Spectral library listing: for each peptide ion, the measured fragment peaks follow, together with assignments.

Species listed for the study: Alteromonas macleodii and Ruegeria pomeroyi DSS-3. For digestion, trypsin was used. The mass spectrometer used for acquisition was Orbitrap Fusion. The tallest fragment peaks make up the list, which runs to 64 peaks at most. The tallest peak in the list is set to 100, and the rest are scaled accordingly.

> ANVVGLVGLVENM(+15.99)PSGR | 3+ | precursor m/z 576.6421
mz:157.133 int:13
mz:158.091 int:17 "a2"
mz:159.076 int:13
mz:159.091 int:12
mz:169.060 int:17 "b2-NH3"
mz:171.112 int:28
mz:173.055 int:11
mz:175.119 int:43 "y1"
mz:183.112 int:17
mz:183.149 int:13
mz:185.128 int:11
mz:186.087 int:81 "b2"
mz:187.071 int:30
mz:187.144 int:32
mz:199.180 int:100
mz:201.087 int:12
mz:201.123 int:30
mz:217.081 int:17
mz:226.118 int:23
mz:227.175 int:35
mz:229.118 int:15
mz:240.134 int:11
mz:241.081 int:12
mz:244.092 int:37
mz:244.128 int:17
mz:257.160 int:14 "a3"
mz:258.108 int:69
mz:260.108 int:14
mz:261.155 int:53
mz:270.155 int:36
mz:270.181 int:22 "int(VGL)"
mz:285.155 int:38 "b3"
mz:286.139 int:12
mz:300.155 int:15
mz:339.202 int:13
mz:371.191 int:12
mz:371.239 int:18
mz:392.194 int:19
mz:416.224 int:78 "y4"
mz:520.253 int:41
mz:522.253 int:30
mz:563.261 int:11 "y5"
mz:593.341 int:24
mz:613.304 int:20 "y6-CH4SO"
mz:635.279 int:38
mz:636.280 int:40
mz:637.284 int:44
mz:638.278 int:29
mz:677.293 int:19
mz:695.364 int:12
mz:697.430 int:11
mz:706.421 int:14
mz:714.364 int:12
mz:718.371 int:28
mz:742.348 int:31 "y7-CH4SO"
mz:749.369 int:17
mz:806.344 int:27 "y7"
mz:841.412 int:15 "y8-CH4SO"
mz:850.414 int:12
mz:851.417 int:15
mz:905.409 int:20 "y8"
mz:980.461 int:13
mz:1011.522 int:16 "y10-CH4SO"
mz:1075.517 int:12 "y10"
Reliability: very strong, 99%

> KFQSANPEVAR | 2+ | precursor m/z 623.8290
mz:152.057 int:31
mz:158.092 int:3 "y1-NH3"
mz:165.102 int:6
mz:171.112 int:7 "int(VA)"
mz:175.119 int:27 "y1"
mz:192.076 int:3
mz:195.113 int:14
mz:199.107 int:3 "int(PE-CO)"
mz:212.138 int:8
mz:216.087 int:53
mz:227.102 int:6 "int(PE)"
mz:229.129 int:7 "y2-NH3"
mz:231.149 int:19
mz:232.082 int:3
mz:246.156 int:11 "y2"
mz:248.176 int:3 "a2"
mz:258.159 int:13 "b2-H2O"
mz:259.107 int:5
mz:259.143 int:7 "b2-NH3"
mz:276.134 int:12 "int(FQ)"
mz:276.170 int:19 "b2"
mz:287.135 int:2 "int(QSA)"
mz:312.049 int:2
mz:326.171 int:3 "int(PEV)"
mz:330.059 int:9
mz:332.075 int:9
mz:345.224 int:21 "y3"
mz:348.070 int:9
mz:359.207 int:5
mz:369.192 int:3
mz:383.164 int:2
mz:386.219 int:15 "b3-H2O"
mz:387.203 int:7 "b7++"
mz:404.228 int:11 "b3"
mz:412.041 int:8
mz:474.266 int:6 "y4"
mz:477.243 int:10 "y9-H2O++"
mz:492.063 int:9
mz:524.060 int:2
mz:542.068 int:9
mz:554.290 int:8 "y5-NH3"
mz:562.298 int:5 "b5"
mz:571.320 int:60 "y5"
mz:591.819 int:3
mz:606.803 int:3
mz:614.298 int:2
mz:614.826 int:7 "precursor-H2O++"
mz:615.320 int:13 "precursor-NH3++"
mz:659.318 int:5 "b6-NH3"
mz:668.338 int:6 "y6-NH3"
mz:676.339 int:6 "b6"
mz:685.362 int:27 "y6"
mz:744.355 int:3
mz:756.401 int:33 "y7"
mz:825.417 int:2 "y8-H2O"
mz:843.431 int:86 "y8"
mz:953.484 int:11 "y9-H2O"
mz:954.466 int:30 "y9-NH3"
mz:971.489 int:100 "y9"
mz:1083.531 int:6
mz:1101.540 int:3 "y10-NH3"
mz:1118.558 int:97 "y10"
mz:1128.541 int:5
mz:1129.530 int:5
Reliability: very strong, 99%

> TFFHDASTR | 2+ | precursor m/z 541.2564
mz:158.092 int:12 "y1-NH3"
mz:159.076 int:35 "int(AS)"
mz:175.119 int:35 "y1"
mz:177.101 int:8
mz:186.088 int:10
mz:187.071 int:14 "int(DA)"
mz:209.104 int:8
mz:212.102 int:7
mz:218.149 int:9
mz:221.128 int:100 "a2"
mz:242.149 int:6
mz:242.185 int:11
mz:249.122 int:33 "b2"
mz:253.092 int:10 "int(HD)"
mz:257.140 int:9 "int(FH-CO)"
mz:267.149 int:29
mz:268.108 int:7
mz:285.132 int:21 "int(FH)"
mz:319.140 int:8
mz:341.146 int:11
mz:343.664 int:63 "y6++"
mz:360.198 int:7
mz:370.244 int:10
mz:399.680 int:6
mz:400.160 int:8 "int(FHD)"
mz:416.264 int:16
mz:417.198 int:36 "y7++"
mz:431.235 int:14
mz:434.236 int:53 "y4"
mz:439.226 int:23
mz:456.257 int:37
mz:469.240 int:6
mz:470.225 int:7
mz:483.328 int:6
mz:485.292 int:8
mz:487.251 int:59
mz:490.733 int:7 "y8++"
mz:494.248 int:10
mz:494.742 int:18
mz:532.283 int:28
mz:533.785 int:7
mz:534.113 int:6
mz:549.262 int:73 "y5"
mz:559.794 int:13
mz:600.335 int:16
mz:628.341 int:37
mz:660.331 int:17
mz:661.836 int:10
mz:668.332 int:13
mz:669.344 int:25
mz:670.337 int:6
mz:686.321 int:58 "y6"
mz:710.345 int:7
mz:713.414 int:13
mz:730.365 int:6
mz:731.357 int:9
mz:740.378 int:31
mz:771.365 int:15
mz:788.381 int:6
mz:824.455 int:18
mz:833.390 int:55 "y7"
mz:841.478 int:17
mz:877.440 int:22
mz:1005.495 int:7
Reliability: very strong, 99%

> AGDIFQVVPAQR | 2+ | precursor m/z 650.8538
mz:157.134 int:11
mz:158.092 int:4 "y1-NH3"
mz:159.092 int:10
mz:165.102 int:6
mz:171.113 int:5
mz:172.107 int:5
mz:175.119 int:34 "y1"
mz:183.113 int:6
mz:185.092 int:5
mz:185.128 int:5
mz:185.165 int:5
mz:200.139 int:13 "int(QV-CO)"
mz:201.123 int:19 "int(DI-CO)"
mz:213.087 int:7
mz:215.139 int:7
mz:219.113 int:5
mz:228.134 int:6 "int(QV)"
mz:229.116 int:4 "int(DI)"
mz:231.096 int:5
mz:233.164 int:6 "int(IF-CO)"
mz:244.093 int:84 "b3"
mz:244.164 int:5
mz:249.160 int:22
mz:261.159 int:6 "int(IF)"
mz:274.187 int:12
mz:276.134 int:25 "int(FQ)"
mz:277.159 int:6
mz:286.144 int:8
mz:297.155 int:7 "int(PAQ)"
mz:314.135 int:5
mz:329.182 int:38 "a4"
mz:346.139 int:9
mz:357.177 int:16 "b4"
mz:375.203 int:11 "int(FQV)"
mz:389.221 int:6 "int(IFQ)"
mz:391.161 int:14
mz:411.232 int:5
mz:431.226 int:4
mz:454.242 int:23 "y4-NH3"
mz:458.237 int:7
mz:459.225 int:5
mz:471.268 int:100 "y4"
mz:476.251 int:7 "a5"
mz:504.245 int:8 "b5"
mz:570.336 int:83 "y5"
mz:615.353 int:5
mz:616.335 int:6
mz:632.300 int:5 "b6"
mz:669.404 int:68 "y6"
mz:686.393 int:10
mz:703.365 int:6
mz:731.373 int:5 "b7"
mz:759.416 int:7
mz:779.462 int:5
mz:780.438 int:15 "y7-NH3"
mz:797.462 int:63 "y7"
mz:823.455 int:8
mz:909.498 int:5
mz:915.444 int:7
mz:927.506 int:6
mz:937.416 int:5
mz:944.530 int:77 "y8"
mz:1011.521 int:7
mz:1062.485 int:5
Reliability: very strong, 99%

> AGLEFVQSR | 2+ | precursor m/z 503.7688
mz:158.092 int:9 "y1-NH3"
mz:171.113 int:11 "int(GL)"
mz:173.092 int:31
mz:173.128 int:11
mz:175.119 int:37 "y1"
mz:183.113 int:13
mz:191.118 int:7
mz:197.128 int:7
mz:199.071 int:4
mz:201.123 int:12
mz:214.155 int:3 "a3"
mz:215.139 int:13 "int(LE-CO)"
mz:217.081 int:7
mz:219.113 int:5
mz:219.149 int:5
mz:228.134 int:5 "int(VQ)"
mz:231.113 int:8
mz:232.140 int:3
mz:242.150 int:21 "b3"
mz:243.133 int:16 "int(LE)"
mz:244.129 int:12
mz:245.123 int:5 "y2-NH3"
mz:249.123 int:5 "int(EF-CO)"
mz:262.151 int:16 "y2"
mz:276.134 int:7
mz:277.116 int:6 "int(EF)"
mz:300.155 int:6 "int(GLE)"
mz:312.155 int:15
mz:316.149 int:5
mz:330.170 int:5
mz:343.198 int:5 "a4"
mz:355.171 int:4
mz:356.154 int:4
mz:371.192 int:5 "b4"
mz:373.180 int:10 "y3-NH3"
mz:375.202 int:4 "int(FVQ)"
mz:384.187 int:4
mz:390.209 int:35 "y3"
mz:395.203 int:12
mz:414.209 int:9
mz:417.055 int:4
mz:427.193 int:12
mz:444.220 int:32
mz:449.214 int:5
mz:466.241 int:25
mz:472.245 int:4
mz:489.278 int:49 "y4"
mz:527.294 int:8
mz:579.325 int:32
mz:583.345 int:12
mz:614.326 int:22
mz:619.321 int:4 "y5-NH3"
mz:626.361 int:8
mz:636.346 int:100 "y5"
mz:646.350 int:4
mz:678.393 int:22
mz:747.377 int:16 "y6-H2O"
mz:761.393 int:13
mz:765.388 int:77 "y6"
mz:807.435 int:22
mz:832.431 int:13
mz:878.476 int:6 "y7"
mz:894.467 int:26
mz:935.494 int:8 "y8"
Reliability: very strong, 99%